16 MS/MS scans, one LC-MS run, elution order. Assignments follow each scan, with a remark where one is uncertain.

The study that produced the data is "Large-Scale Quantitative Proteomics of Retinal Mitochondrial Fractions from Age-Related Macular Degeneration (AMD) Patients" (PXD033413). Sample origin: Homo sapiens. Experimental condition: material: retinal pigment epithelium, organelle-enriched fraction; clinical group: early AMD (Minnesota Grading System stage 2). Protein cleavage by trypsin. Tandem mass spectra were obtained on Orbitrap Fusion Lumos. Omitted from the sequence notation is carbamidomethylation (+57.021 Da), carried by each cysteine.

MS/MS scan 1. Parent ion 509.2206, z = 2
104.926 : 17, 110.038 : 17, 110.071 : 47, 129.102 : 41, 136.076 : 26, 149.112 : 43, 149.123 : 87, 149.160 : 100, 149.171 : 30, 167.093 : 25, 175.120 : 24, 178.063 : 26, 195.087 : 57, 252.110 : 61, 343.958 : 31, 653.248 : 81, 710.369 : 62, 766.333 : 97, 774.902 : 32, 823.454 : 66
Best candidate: GGHLCSCAR, fairly high
Labelled peaks: 110.071 -> H immonium, 175.120 -> y1+, 252.110 -> b3+, 653.248 -> y5+, 766.333 -> y6+

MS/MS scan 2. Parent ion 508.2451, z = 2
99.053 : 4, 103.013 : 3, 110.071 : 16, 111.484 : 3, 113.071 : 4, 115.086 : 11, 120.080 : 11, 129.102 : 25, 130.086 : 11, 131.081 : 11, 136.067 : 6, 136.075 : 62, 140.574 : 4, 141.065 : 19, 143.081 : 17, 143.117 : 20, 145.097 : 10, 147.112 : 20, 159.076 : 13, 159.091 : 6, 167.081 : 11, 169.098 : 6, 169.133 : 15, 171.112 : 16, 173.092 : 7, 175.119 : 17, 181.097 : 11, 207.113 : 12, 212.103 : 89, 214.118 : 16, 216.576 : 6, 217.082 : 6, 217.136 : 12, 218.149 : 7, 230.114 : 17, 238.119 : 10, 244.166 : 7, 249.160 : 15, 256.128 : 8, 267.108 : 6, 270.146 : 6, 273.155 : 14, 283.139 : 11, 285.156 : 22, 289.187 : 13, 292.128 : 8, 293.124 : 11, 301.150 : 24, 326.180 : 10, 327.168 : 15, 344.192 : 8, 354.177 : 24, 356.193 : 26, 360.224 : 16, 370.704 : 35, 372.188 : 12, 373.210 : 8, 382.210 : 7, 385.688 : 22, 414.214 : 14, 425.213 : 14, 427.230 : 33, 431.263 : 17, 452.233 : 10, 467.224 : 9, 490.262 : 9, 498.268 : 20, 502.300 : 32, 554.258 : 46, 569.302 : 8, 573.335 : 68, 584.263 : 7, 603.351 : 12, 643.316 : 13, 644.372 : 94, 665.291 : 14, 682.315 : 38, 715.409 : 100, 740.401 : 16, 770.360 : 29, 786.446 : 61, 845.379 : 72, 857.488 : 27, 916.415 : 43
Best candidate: VAYQSYER, high
Labelled peaks: 136.075 -> Y immonium, 143.117 -> a2+, 171.112 -> b2+, 175.119 -> y1+, 467.224 -> y3+, 554.258 -> y4+, 665.291 -> y5-NH3+, 682.315 -> y5+, 845.379 -> y6+, 916.415 -> y7+
Probable second peptide in the scan: GTAAAAAAAAAAK, charge 2, m/z 508.28; its peaks: 147.112 -> y1+, 159.076 -> b2+, 218.149 -> y2+, 230.114 -> b3+, 289.187 -> y3+, 301.150 -> b4+, 360.224 -> y4+, 372.188 -> b5+, 431.263 -> y5+, 502.300 -> y6+, 573.335 -> y7+, 644.372 -> y8+, 715.409 -> y9+, 786.446 -> y10+, 857.488 -> y11+

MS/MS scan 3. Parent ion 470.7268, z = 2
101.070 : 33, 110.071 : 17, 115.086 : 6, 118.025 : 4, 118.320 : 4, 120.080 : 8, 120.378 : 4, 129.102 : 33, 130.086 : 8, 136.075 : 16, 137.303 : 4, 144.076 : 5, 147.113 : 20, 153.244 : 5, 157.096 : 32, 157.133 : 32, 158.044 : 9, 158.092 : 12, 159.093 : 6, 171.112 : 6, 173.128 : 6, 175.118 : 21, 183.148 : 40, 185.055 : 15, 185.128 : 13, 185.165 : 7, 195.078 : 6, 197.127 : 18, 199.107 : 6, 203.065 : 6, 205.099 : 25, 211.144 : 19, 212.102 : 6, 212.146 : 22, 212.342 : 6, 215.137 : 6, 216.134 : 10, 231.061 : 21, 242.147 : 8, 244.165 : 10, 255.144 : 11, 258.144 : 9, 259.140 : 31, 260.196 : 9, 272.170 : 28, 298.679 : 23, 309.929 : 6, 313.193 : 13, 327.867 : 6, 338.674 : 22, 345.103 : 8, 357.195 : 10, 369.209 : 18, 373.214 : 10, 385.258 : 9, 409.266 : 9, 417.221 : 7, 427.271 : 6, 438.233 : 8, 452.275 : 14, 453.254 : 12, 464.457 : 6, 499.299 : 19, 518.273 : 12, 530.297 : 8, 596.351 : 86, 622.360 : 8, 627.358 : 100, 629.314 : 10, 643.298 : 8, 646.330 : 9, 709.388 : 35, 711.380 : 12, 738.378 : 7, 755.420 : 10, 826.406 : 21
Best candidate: DDNPNLPR, high
Labelled peaks: 158.092 -> y1-NH3+, 175.118 -> y1+, 203.065 -> a2+, 231.061 -> b2+, 255.144 -> y2-NH3+, 272.170 -> y2+, 298.679 -> y5++, 345.103 -> b3+, 385.258 -> y3+, 499.299 -> y4+, 596.351 -> y5+

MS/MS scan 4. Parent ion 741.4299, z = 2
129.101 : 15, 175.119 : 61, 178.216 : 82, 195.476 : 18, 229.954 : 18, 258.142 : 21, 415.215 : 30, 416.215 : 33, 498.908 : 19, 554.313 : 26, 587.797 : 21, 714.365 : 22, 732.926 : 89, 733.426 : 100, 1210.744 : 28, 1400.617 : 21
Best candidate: unidentified

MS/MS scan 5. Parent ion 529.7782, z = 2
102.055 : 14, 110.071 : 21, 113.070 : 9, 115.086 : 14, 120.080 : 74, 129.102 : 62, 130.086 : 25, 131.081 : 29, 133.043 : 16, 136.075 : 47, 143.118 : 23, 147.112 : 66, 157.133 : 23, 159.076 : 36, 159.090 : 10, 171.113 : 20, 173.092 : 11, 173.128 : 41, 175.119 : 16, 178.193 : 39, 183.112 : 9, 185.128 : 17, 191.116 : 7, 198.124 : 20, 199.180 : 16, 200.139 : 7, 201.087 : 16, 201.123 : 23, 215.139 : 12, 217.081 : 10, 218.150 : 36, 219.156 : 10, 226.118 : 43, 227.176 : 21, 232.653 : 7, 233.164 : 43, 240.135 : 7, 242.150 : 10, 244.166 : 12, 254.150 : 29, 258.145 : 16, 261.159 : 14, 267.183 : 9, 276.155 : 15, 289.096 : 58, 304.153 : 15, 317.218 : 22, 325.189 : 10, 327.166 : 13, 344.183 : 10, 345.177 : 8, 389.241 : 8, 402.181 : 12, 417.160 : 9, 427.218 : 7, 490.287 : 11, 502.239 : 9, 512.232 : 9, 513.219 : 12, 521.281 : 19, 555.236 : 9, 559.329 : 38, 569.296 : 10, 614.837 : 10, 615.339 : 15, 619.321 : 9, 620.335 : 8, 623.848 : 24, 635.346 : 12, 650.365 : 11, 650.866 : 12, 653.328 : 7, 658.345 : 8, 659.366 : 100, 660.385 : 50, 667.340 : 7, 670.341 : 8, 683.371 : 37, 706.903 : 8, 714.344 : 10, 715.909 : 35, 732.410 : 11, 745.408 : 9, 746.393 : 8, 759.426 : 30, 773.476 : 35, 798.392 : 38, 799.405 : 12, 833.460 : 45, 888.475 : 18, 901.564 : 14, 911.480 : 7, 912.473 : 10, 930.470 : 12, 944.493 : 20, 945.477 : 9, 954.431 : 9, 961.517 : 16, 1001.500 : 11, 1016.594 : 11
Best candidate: unidentified

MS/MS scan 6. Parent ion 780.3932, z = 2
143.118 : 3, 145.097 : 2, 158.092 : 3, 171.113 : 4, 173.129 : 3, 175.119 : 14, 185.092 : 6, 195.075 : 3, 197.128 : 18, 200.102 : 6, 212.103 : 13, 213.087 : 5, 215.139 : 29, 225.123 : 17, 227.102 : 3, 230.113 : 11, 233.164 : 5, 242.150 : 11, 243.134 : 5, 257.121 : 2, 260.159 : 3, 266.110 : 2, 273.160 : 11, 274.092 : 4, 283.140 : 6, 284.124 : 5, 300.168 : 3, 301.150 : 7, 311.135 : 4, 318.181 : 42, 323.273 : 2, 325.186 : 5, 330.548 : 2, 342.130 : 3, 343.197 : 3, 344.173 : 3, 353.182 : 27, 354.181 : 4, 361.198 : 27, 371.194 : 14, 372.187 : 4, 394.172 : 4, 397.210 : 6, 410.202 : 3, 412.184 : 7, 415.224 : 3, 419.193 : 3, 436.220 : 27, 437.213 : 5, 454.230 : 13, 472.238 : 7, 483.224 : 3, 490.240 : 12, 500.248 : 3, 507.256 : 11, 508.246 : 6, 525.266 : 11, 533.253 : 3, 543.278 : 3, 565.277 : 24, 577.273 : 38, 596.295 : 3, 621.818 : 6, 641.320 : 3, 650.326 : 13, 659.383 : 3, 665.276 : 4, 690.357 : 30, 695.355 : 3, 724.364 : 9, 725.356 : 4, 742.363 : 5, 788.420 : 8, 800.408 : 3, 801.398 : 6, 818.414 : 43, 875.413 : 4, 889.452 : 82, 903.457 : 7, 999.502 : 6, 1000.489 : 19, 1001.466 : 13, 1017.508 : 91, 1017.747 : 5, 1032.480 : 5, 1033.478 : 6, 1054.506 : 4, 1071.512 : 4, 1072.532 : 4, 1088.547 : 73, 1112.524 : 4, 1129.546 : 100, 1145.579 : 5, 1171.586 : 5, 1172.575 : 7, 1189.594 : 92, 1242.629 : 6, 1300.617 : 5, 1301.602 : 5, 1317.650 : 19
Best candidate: ELQTAQAQLSEWR, high
Labelled peaks: 158.092 -> y1-NH3+, 175.119 -> y1+, 200.102 -> int. AQ, 212.103 -> int. QT-H2O, 215.139 -> a2+, 225.123 -> b2-H2O+, 230.113 -> int. QT, 242.150 -> int. LQ, 243.134 -> b2+, 283.140 -> int. QTA-H2O, 301.150 -> int. QTA, 343.197 -> a3+, 344.173 -> y2-NH3+, 353.182 -> b3-H2O+, 361.198 -> y2+, 371.194 -> b3+, 372.187 -> int. TAQA, 436.220 -> y7-H2O++, 454.230 -> b4-H2O+, 472.238 -> b4+, 490.240 -> y3+, 500.248 -> y8-H2O++, 525.266 -> b5-H2O+, 543.278 -> b5+, 577.273 -> y4+, 650.326 -> y11-H2O++, 690.357 -> y5+, 724.364 -> b7-H2O+, 800.408 -> y6-H2O+, 818.414 -> y6+, 889.452 -> y7+, 999.502 -> y8-H2O+, 1000.489 -> y8-NH3+, 1017.508 -> y8+, 1071.512 -> y9-NH3+, 1088.547 -> y9+, 1171.586 -> y10-H2O+, 1172.575 -> y10-NH3+, 1189.594 -> y10+, 1300.617 -> y11-NH3+, 1317.650 -> y11+
Probable second peptide in the scan: GLFLPEDENLREK, charge 2, m/z 780.41; its peaks: 171.113 -> b2+, 318.181 -> b3+, 659.383 -> y5+, 788.420 -> y6+, 903.457 -> y7+, 1129.546 -> y9+, 1242.629 -> y10+

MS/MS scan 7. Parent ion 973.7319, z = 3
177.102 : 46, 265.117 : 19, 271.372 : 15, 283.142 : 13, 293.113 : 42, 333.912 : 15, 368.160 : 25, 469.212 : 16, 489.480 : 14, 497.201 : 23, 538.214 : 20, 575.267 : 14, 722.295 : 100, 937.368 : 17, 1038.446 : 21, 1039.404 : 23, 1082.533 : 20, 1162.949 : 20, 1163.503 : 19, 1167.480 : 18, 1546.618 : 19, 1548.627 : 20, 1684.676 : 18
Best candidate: GFYEVDYNTFHDTYETNTPSCCAK, fairly high
Labelled peaks: 177.102 -> a2+, 265.117 -> int. TY, 293.113 -> int. YE, 368.160 -> b3+, 469.212 -> a4+, 497.201 -> b4+, 538.214 -> y4+, 722.295 -> y6+, 1038.446 -> y9+, 1167.480 -> y10+, 1546.618 -> y13+

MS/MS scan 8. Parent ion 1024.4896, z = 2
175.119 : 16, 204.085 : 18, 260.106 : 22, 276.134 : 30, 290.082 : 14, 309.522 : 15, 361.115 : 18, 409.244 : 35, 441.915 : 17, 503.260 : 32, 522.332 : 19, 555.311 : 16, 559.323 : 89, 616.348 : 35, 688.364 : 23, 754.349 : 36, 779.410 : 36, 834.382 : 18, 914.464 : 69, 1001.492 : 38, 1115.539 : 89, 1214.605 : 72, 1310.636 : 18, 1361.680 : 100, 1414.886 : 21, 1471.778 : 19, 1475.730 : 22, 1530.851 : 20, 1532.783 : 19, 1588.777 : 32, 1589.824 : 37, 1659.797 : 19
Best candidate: VCEAGGLFVNSPEEPSLSR, high
Labelled peaks: 175.119 -> y1+, 260.106 -> b2+, 290.082 -> int. CE, 559.323 -> y5+, 688.364 -> y6+, 834.382 -> b8+, 914.464 -> y8+, 1001.492 -> y9+, 1115.539 -> y10+, 1214.605 -> y11+, 1361.680 -> y12+, 1588.777 -> y15+

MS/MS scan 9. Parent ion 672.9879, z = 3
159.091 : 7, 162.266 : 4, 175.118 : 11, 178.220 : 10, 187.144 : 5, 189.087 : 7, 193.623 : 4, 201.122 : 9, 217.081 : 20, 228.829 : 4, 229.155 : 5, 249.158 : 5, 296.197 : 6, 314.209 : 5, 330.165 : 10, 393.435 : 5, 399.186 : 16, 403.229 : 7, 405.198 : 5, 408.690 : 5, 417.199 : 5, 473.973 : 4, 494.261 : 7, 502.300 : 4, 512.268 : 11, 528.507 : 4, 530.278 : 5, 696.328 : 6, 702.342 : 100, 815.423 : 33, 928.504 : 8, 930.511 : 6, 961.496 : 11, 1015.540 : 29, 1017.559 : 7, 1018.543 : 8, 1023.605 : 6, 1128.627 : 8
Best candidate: no reliable match
Several fragments fit a peptide of similar m/z: SEISLLPSDIDR, charge 2, m/z 672.85; its peaks: 175.118 -> y1+, 217.081 -> b2+, 330.165 -> b3+, 403.229 -> y3+, 417.199 -> b4+, 530.278 -> b5+, 702.342 -> y6+, 815.423 -> y7+, 928.504 -> y8+, 1015.540 -> y9+, 1128.627 -> y10+

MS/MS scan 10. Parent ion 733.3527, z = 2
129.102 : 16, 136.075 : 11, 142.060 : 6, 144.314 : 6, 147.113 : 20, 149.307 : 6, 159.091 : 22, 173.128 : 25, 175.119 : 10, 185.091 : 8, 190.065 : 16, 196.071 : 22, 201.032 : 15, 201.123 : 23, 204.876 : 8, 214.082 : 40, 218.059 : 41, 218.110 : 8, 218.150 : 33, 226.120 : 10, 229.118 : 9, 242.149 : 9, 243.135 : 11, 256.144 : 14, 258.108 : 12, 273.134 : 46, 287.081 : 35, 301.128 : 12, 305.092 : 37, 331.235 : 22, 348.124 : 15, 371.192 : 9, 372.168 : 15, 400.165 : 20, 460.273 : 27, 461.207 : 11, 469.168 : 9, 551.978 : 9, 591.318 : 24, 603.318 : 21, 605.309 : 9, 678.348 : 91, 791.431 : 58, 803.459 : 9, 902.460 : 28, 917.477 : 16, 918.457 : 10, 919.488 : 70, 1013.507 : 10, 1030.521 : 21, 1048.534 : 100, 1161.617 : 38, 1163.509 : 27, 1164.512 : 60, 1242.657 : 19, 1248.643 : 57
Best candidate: GCSLEQISMELAK, high
Labelled peaks: 129.102 -> y1-H2O+, 147.113 -> y1+, 190.065 -> a2+, 201.123 -> y2-NH3+, 218.059 -> b2+, 218.150 -> y2+, 242.149 -> int. QI, 243.135 -> int. LE, 258.108 -> int. EQ, 287.081 -> b3-H2O+, 305.092 -> b3+, 331.235 -> y3+, 348.124 -> int. SME, 371.192 -> int. LEQ, 400.165 -> b4-H2O+, 460.273 -> y4+, 461.207 -> int. ISME, 591.318 -> y5+, 678.348 -> y6+, 791.431 -> y7+, 902.460 -> y8-NH3+, 919.488 -> y8+, 1030.521 -> y9-H2O+, 1048.534 -> y9+, 1161.617 -> y10+, 1248.643 -> y11+

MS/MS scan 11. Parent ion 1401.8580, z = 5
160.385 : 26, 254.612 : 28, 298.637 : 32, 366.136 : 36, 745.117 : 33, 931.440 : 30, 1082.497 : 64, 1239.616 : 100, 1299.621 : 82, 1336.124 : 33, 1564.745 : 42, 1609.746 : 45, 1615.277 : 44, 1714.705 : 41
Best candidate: not identified

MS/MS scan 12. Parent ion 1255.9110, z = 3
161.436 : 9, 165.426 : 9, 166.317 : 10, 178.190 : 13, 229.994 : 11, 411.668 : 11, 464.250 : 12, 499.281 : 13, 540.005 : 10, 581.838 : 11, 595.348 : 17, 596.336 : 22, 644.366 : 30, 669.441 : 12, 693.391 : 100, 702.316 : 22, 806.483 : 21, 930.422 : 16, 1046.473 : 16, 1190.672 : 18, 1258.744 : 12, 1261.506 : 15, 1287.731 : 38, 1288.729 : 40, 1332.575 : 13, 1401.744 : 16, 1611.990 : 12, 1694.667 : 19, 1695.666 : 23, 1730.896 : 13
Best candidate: [-17.0265]-QHPEVQVEDTDADSCPLMAEENPPSTVLPPPSPAK, fairly high
Labelled peaks: 499.281 -> y5+, 596.336 -> y6+, 644.366 -> y13++, 693.391 -> y7+, 702.316 -> b6+, 806.483 -> y8+, 930.422 -> b8+, 1190.672 -> y12+, 1287.731 -> y13+, 1288.729 -> y13+ isotope, 1332.575 -> b12+, 1694.667 -> b15+, 1695.666 -> b15+ isotope, 1730.896 -> y17+

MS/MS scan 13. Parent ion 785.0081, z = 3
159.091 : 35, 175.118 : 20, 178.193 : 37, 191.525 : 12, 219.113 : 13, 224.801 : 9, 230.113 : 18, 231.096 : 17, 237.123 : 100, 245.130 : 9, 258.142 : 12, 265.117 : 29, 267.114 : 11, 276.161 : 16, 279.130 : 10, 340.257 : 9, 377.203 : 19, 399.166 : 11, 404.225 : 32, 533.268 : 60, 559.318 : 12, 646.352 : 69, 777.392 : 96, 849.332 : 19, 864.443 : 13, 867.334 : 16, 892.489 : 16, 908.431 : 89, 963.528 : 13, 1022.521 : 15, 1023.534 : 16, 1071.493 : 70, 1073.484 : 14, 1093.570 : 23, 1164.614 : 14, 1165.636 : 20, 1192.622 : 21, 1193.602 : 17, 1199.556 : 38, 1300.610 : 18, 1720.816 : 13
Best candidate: TYESEQEWTQYMMLEQTR, high
Labelled peaks: 159.091 -> W immonium, 175.118 -> y1+, 230.113 -> int. TQ, 237.123 -> a2+, 245.130 -> int. ML, 265.117 -> b2+, 404.225 -> y3+, 533.268 -> y4+, 646.352 -> y5+, 777.392 -> y6+, 849.332 -> b7-H2O+, 867.334 -> b7+, 908.431 -> y7+, 1071.493 -> y8+, 1199.556 -> y9+, 1300.610 -> y10+

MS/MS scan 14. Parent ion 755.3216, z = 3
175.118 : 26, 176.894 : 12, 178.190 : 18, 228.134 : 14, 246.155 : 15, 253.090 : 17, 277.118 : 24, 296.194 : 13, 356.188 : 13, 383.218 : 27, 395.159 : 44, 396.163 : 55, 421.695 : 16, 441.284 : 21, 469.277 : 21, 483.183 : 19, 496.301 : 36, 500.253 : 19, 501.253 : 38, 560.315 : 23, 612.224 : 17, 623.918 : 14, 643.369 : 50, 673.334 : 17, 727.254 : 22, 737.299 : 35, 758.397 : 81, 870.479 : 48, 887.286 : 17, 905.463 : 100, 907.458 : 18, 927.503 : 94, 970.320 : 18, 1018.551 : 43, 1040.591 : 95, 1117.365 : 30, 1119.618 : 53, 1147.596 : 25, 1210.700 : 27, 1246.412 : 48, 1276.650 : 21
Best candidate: no peptide assigned

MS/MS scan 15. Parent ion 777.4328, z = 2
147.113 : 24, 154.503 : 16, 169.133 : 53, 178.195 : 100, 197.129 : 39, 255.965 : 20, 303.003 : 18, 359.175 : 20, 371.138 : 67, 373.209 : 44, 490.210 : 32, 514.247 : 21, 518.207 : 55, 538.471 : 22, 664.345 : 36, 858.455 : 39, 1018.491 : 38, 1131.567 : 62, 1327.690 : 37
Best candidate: ILPVLCGLTVDPEK, fairly high
Labelled peaks: 147.113 -> y1+, 373.209 -> y3+, 664.345 -> y12++, 858.455 -> y8+, 1018.491 -> y9+, 1131.567 -> y10+, 1327.690 -> y12+

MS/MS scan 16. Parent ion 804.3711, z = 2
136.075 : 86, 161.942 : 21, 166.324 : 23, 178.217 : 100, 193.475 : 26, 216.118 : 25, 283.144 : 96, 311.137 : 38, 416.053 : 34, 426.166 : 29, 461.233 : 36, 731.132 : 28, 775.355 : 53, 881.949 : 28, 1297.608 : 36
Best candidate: YFFDFLDAQAENK, fairly high
Labelled peaks: 136.075 -> Y immonium, 283.144 -> a2+, 311.137 -> b2+, 461.233 -> y4+, 775.355 -> y7+, 1297.608 -> y11+